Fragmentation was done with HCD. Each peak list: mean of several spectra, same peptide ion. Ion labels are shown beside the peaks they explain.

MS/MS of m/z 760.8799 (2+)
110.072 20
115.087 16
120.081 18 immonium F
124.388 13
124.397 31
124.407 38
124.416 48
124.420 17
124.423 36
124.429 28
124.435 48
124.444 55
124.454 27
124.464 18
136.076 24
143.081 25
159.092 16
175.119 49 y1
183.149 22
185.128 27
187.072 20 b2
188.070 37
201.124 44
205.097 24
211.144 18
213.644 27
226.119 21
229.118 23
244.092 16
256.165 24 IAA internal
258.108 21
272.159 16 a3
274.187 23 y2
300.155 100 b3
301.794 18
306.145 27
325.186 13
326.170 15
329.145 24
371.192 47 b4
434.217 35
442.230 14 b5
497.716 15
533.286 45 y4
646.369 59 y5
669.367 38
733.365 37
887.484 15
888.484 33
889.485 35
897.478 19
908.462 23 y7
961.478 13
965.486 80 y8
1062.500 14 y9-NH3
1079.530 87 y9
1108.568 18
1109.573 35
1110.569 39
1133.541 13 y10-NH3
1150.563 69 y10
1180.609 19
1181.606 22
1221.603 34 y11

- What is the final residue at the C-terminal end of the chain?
  Arginine [R].

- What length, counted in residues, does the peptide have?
  Residue count: 14.

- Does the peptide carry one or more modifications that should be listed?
  Yes, it has carbamylation on C12.

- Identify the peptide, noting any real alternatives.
  ADIAANGFDILC[+43.0058]VR (confidence 99%)

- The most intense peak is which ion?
  The peak at m/z 300.155 is assigned to b3, which represents the first 3 residues (ADI), charge 1+.

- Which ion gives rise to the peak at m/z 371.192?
  At m/z 371.192 the ion is b4, which denotes the first 4 residues (ADIA), charge 1+.

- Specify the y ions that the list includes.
  y1, y2, y4, y5, y7, y8, y9, y10 and y11.

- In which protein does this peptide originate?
  3-isopropylmalate dehydrogenase (leuB, P30125), residues 125 to 138.